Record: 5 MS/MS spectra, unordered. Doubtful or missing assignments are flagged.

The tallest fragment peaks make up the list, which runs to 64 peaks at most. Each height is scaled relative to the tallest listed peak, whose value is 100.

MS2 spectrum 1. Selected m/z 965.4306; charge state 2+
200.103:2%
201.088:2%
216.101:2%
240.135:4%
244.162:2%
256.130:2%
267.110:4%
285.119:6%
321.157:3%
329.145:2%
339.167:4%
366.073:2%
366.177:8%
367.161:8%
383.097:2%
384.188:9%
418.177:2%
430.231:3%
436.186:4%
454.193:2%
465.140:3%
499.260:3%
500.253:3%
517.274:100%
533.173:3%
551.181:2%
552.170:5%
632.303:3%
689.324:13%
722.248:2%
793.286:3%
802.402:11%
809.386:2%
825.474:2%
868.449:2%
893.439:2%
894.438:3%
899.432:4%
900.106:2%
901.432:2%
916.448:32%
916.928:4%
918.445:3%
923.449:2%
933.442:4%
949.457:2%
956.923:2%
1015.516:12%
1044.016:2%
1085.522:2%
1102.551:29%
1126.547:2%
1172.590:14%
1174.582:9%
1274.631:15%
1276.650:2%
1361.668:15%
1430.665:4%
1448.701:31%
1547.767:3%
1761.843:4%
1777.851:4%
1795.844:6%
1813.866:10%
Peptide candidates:
- QSS(+79.97)VSSTASVNLGDPGSTR 0.80
- QS(+79.97)SVSSTASVNLGDPGSTR 0.20
Observed mass: 1928.847 Da
Matched peaks (best match):
200.103:2% <unassigned>
201.088:2% <unassigned>
216.101:2% <b2>
240.135:4% <unassigned>
244.162:2% <unassigned>
256.130:2% <unassigned>
267.110:4% <unassigned>
285.119:6% <b3-H3PO4>
321.157:3% <unassigned>
329.145:2% <unassigned>
339.167:4% <unassigned>
366.073:2% <b3-NH3>
366.177:8% <unassigned>
367.161:8% <unassigned>
383.097:2% <b3>
384.188:9% <b4-H3PO4>
418.177:2% <unassigned>
430.231:3% <unassigned>
436.186:4% <unassigned>
454.193:2% <unassigned>
465.140:3% <b4-NH3>
499.260:3% <y5-H2O>
500.253:3% <y5-NH3>
517.274:100% <y5>
533.173:3% <unassigned>
551.181:2% <b5-H2O>
552.170:5% <b5-NH3>
632.303:3% <y6>
689.324:13% <y7>
722.248:2% <unassigned>
793.286:3% <unassigned>
802.402:11% <y8>
809.386:2% <unassigned>
825.474:2% <unassigned>
868.449:2% <unassigned>
893.439:2% <unassigned>
894.438:3% <unassigned>
899.432:4% <y9-NH3>
900.106:2% <unassigned>
901.432:2% <unassigned>
916.448:32% <y9>
916.928:4% <unassigned>
918.445:3% <unassigned>
923.449:2% <unassigned>
933.442:4% <unassigned>
949.457:2% <unassigned>
956.923:2% <precursor-NH3++>
1015.516:12% <y10>
1044.016:2% <unassigned>
1085.522:2% <y11-NH3>
1102.551:29% <y11>
1126.547:2% <unassigned>
1172.590:14% <unassigned>
1174.582:9% <unassigned>
1274.631:15% <y13>
1276.650:2% <unassigned>
1361.668:15% <y14>
1430.665:4% <unassigned>
1448.701:31% <y15>
1547.767:3% <y16>
1761.843:4% <unassigned>
1777.851:4% <unassigned>
1795.844:6% <unassigned>
1813.866:10% <unassigned>

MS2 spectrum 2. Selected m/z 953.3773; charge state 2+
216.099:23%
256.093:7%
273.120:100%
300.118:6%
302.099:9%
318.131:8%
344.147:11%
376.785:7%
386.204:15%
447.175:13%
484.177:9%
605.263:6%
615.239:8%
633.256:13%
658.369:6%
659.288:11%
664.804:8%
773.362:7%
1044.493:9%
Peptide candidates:
- TSEEWMSDLDDLLGS(+79.97)Q 0.90
Modified residues: phosphorylation on S15 | Observed mass: 1904.740 Da
Matched peaks:
216.099:23% <y2-H3PO4>
256.093:7% <unassigned>
273.120:100% <y3-H3PO4>
300.118:6% <b3-H2O>
302.099:9% <unassigned>
318.131:8% <b3>
344.147:11% <internal-DLD>
376.785:7% <unassigned>
386.204:15% <y4-H3PO4>
447.175:13% <b4>
484.177:9% <y4>
605.263:6% <a5>
615.239:8% <b5-H2O>
633.256:13% <b5>
658.369:6% <unassigned>
659.288:11% <unassigned>
664.804:8% <unassigned>
773.362:7% <unassigned>
1044.493:9% <y10-H3PO4>

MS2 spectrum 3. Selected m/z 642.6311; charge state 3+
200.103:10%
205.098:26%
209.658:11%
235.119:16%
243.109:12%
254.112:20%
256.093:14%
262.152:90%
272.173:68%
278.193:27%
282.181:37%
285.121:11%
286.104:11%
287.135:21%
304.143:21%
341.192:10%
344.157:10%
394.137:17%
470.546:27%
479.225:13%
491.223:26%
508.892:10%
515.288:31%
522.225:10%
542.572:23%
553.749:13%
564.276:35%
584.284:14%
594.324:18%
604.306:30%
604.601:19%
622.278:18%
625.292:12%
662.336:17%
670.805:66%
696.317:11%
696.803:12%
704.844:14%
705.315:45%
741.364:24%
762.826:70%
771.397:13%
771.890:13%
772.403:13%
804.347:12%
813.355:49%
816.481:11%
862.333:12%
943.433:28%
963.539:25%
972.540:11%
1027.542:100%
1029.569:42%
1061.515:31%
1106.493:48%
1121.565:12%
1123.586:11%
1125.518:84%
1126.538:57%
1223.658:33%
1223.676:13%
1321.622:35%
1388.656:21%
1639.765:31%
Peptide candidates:
- SAQGSSSPVPSM(+15.99)VQKS(+79.97)PR 0.90
Modified residues: oxidation on M12 and phosphorylation on S16 | Observed mass: 1924.871 Da
Matched peaks:
200.103:10% <unassigned>
205.098:26% <unassigned>
209.658:11% <unassigned>
235.119:16% <unassigned>
243.109:12% <unassigned>
254.112:20% <unassigned>
256.093:14% <unassigned>
262.152:90% <unassigned>
272.173:68% <y2>
278.193:27% <unassigned>
282.181:37% <unassigned>
285.121:11% <unassigned>
286.104:11% <unassigned>
287.135:21% <b3>
304.143:21% <unassigned>
341.192:10% <y3-H3PO4>
344.157:10% <b4>
394.137:17% <unassigned>
470.546:27% <unassigned>
479.225:13% <unassigned>
491.223:26% <unassigned>
508.892:10% <unassigned>
515.288:31% <unassigned>
522.225:10% <unassigned>
542.572:23% <unassigned>
553.749:13% <unassigned>
564.276:35% <unassigned>
584.284:14% <unassigned>
594.324:18% <unassigned>
604.306:30% <unassigned>
604.601:19% <unassigned>
622.278:18% <unassigned>
625.292:12% <unassigned>
662.336:17% <unassigned>
670.805:66% <unassigned>
696.317:11% <y12-NH3++>
696.803:12% <unassigned>
704.844:14% <y12++>
705.315:45% <unassigned>
741.364:24% <unassigned>
762.826:70% <unassigned>
771.397:13% <y15-H3PO4++>
771.890:13% <y15-H3PO4++ isotope>
772.403:13% <y15-H3PO4++ 2nd isotope>
804.347:12% <unassigned>
813.355:49% <unassigned>
816.481:11% <unassigned>
862.333:12% <unassigned>
943.433:28% <unassigned>
963.539:25% <unassigned>
972.540:11% <unassigned>
1027.542:100% <y9-H3PO4>
1029.569:42% <unassigned>
1061.515:31% <y9-CH4SO>
1106.493:48% <unassigned>
1121.565:12% <unassigned>
1123.586:11% <unassigned>
1125.518:84% <y9>
1126.538:57% <y9 isotope>
1223.658:33% <y11-H3PO4>
1223.676:13% <unassigned>
1321.622:35% <y11>
1388.656:21% <unassigned>
1639.765:31% <y15>

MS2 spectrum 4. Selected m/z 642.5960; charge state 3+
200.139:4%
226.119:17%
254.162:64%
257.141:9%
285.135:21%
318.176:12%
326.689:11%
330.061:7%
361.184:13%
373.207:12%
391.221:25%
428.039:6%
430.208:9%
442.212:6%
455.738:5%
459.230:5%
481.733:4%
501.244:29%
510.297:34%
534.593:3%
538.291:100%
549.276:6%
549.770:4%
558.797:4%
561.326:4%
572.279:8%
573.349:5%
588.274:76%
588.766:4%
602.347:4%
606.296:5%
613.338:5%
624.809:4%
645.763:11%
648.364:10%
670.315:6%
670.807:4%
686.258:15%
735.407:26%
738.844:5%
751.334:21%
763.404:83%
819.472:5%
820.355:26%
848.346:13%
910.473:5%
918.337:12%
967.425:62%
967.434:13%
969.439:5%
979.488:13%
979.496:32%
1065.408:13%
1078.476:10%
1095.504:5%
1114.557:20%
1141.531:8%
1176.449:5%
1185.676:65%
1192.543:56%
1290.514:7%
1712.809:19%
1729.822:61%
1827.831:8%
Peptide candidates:
- RPHFPQFS(+79.97)YSAS(+79.97)GRE 0.90
- RPHFPQFS(+79.97)YS(+79.97)ASGRE 0.05
Modified residues: phosphorylation on S8 and phosphorylation on S12 | Observed mass: 1924.766 Da
Matched peaks (best match):
200.139:4% <unassigned>
226.119:17% <internal-PQ>
254.162:64% <b2>
257.141:9% <internal-HF-CO>
285.135:21% <internal-HF>
318.176:12% <b5++>
326.689:11% <unassigned>
330.061:7% <unassigned>
361.184:13% <y3>
373.207:12% <b3-H2O>
391.221:25% <b3>
428.039:6% <unassigned>
430.208:9% <y4-H3PO4>
442.212:6% <unassigned>
455.738:5% <b7++>
459.230:5% <unassigned>
481.733:4% <unassigned>
501.244:29% <y5-H3PO4>
510.297:34% <a4>
534.593:3% <unassigned>
538.291:100% <b4>
549.276:6% <unassigned>
549.770:4% <unassigned>
558.797:4% <unassigned>
561.326:4% <unassigned>
572.279:8% <unassigned>
573.349:5% <unassigned>
588.274:76% <y6-H3PO4>
588.766:4% <unassigned>
602.347:4% <unassigned>
606.296:5% <unassigned>
613.338:5% <unassigned>
624.809:4% <unassigned>
645.763:11% <y11-H3PO4++>
648.364:10% <unassigned>
670.315:6% <unassigned>
670.807:4% <unassigned>
686.258:15% <y6>
735.407:26% <a6>
738.844:5% <unassigned>
751.334:21% <y7-H3PO4>
763.404:83% <b6>
819.472:5% <unassigned>
820.355:26% <unassigned>
848.346:13% <unassigned>
910.473:5% <b7>
918.337:12% <y8-H3PO4>
967.425:62% <unassigned>
967.434:13% <unassigned>
969.439:5% <unassigned>
979.488:13% <b8-H3PO4>
979.496:32% <unassigned>
1065.408:13% <y9-H3PO4>
1078.476:10% <unassigned>
1095.504:5% <unassigned>
1114.557:20% <unassigned>
1141.531:8% <unassigned>
1176.449:5% <unassigned>
1185.676:65% <unassigned>
1192.543:56% <unassigned>
1290.514:7% <y11-H3PO4>
1712.809:19% <unassigned>
1729.822:61% <unassigned>
1827.831:8% <unassigned>

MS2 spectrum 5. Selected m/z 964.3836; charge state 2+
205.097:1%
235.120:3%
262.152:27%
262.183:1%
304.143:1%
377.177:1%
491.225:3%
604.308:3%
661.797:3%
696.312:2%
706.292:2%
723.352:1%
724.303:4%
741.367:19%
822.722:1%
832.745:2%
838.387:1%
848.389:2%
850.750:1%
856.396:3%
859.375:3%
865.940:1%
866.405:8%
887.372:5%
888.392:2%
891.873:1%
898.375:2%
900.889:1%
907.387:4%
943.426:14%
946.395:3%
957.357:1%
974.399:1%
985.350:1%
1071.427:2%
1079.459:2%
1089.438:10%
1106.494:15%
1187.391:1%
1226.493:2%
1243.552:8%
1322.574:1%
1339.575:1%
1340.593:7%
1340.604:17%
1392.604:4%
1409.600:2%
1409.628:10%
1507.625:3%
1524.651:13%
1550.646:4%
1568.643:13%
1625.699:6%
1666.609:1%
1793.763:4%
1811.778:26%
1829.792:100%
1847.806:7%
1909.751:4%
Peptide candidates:
- GFTDS(+79.97)PHYSDHLNDSR 0.98
Modified residues: phosphorylation on S5 | Observed mass: 1926.753 Da
Matched peaks:
205.097:1% <b2>
235.120:3% <internal-PH>
262.152:27% <y2>
262.183:1% <unassigned>
304.143:1% <unassigned>
377.177:1% <y3>
491.225:3% <y4>
604.308:3% <y5>
661.797:3% <y11-H2O++>
696.312:2% <unassigned>
706.292:2% <unassigned>
723.352:1% <y6-H2O>
724.303:4% <b7-H3PO4>
741.367:19% <y6>
822.722:1% <unassigned>
832.745:2% <unassigned>
838.387:1% <y7-H2O>
848.389:2% <unassigned>
850.750:1% <unassigned>
856.396:3% <y7>
859.375:3% <unassigned>
865.940:1% <unassigned>
866.405:8% <unassigned>
887.372:5% <b8-H3PO4>
888.392:2% <unassigned>
891.873:1% <unassigned>
898.375:2% <unassigned>
900.889:1% <unassigned>
907.387:4% <unassigned>
943.426:14% <y8>
946.395:3% <unassigned>
957.357:1% <a8>
974.399:1% <b9-H3PO4>
985.350:1% <b8>
1071.427:2% <unassigned>
1079.459:2% <unassigned>
1089.438:10% <b10-H3PO4>
1106.494:15% <y9>
1187.391:1% <b10>
1226.493:2% <b11-H3PO4>
1243.552:8% <y10>
1322.574:1% <y11-H2O>
1339.575:1% <b12-H3PO4>
1340.593:7% <y11>
1340.604:17% <unassigned>
1392.604:4% <unassigned>
1409.600:2% <unassigned>
1409.628:10% <y12-H3PO4>
1507.625:3% <y12>
1524.651:13% <y13-H3PO4>
1550.646:4% <unassigned>
1568.643:13% <b14-H3PO4>
1625.699:6% <y14-H3PO4>
1666.609:1% <b14>
1793.763:4% <unassigned>
1811.778:26% <unassigned>
1829.792:100% <unassigned>
1847.806:7% <unassigned>
1909.751:4% <unassigned>

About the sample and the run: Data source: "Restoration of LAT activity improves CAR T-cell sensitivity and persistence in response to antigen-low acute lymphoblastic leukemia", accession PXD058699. Sample organism: Homo sapiens. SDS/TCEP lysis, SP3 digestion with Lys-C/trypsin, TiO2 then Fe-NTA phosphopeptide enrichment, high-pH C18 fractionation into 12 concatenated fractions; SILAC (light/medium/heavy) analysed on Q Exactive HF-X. Proteins were subjected to digestion with trypsin. Analysis was carried out on Q Exactive HF-X. These are deconvoluted peaks, so an ion of higher charge, the precursor included, can appear at its 1+ m/z.